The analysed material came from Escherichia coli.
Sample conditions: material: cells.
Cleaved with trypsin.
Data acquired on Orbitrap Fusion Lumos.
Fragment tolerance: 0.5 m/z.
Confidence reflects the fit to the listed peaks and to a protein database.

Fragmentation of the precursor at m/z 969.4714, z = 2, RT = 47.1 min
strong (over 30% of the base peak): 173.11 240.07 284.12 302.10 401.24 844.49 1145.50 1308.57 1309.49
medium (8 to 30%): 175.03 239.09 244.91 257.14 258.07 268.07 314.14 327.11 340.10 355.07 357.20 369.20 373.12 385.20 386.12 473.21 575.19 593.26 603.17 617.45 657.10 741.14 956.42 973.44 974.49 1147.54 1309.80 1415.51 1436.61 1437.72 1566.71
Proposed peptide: AETAEKYGDEQVKQWR
Est. probability: 0.99
Chemical formula: C84H128N24O29; Backbone bonds with an ion: 9 of 15; Neutral mass: 1936.928 Da
Peak assignments:
y1 175.03
y4 617.45
y6 844.49
y7 973.44
y9 1145.50
y10 1308.57
y11 1436.61
b3 302.10
b4 373.12
y7-NH3 956.42
b3-H2O 284.12
b4-H2O 355.07
a2 173.11
y10 13C 1309.49
y11 13C 1437.72